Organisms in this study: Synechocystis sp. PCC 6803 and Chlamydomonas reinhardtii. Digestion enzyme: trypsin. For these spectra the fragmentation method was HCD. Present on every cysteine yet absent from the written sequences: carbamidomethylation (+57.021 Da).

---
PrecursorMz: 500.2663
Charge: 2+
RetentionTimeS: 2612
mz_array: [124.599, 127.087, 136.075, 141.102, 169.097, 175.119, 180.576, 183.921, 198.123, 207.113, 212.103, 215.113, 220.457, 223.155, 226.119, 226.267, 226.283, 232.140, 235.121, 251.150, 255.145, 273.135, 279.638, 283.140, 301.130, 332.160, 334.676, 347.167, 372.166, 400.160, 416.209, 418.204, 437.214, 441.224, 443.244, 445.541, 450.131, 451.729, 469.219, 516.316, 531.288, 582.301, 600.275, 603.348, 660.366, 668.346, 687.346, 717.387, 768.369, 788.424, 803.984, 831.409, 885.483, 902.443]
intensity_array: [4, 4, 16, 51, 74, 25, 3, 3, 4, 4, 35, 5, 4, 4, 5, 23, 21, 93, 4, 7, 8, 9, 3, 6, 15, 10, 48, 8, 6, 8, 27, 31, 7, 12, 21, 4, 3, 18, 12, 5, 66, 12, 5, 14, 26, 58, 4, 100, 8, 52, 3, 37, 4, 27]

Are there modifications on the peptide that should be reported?
No, none to report.

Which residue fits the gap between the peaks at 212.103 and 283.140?
The residue matching the gap of 71.037 is alanine (A), residue mass 71.037.

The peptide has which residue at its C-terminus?
R, that is, arginine.

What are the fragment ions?
y1 = 175.12; b3 = 212.10; internal GPA = 226.12; a4 = 255.15; b4 = 283.14; y9²⁺ = 443.24; y4 = 516.32; y5 = 603.35; y6 = 660.37; y7 = 717.39; y8 = 788.42; y9 = 885.48

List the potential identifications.
GGPAGGSILDR
Confidence: secure
Close rivals: nothing close

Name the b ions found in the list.
b3 and b4.

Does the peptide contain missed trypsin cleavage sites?
The peptide contains none.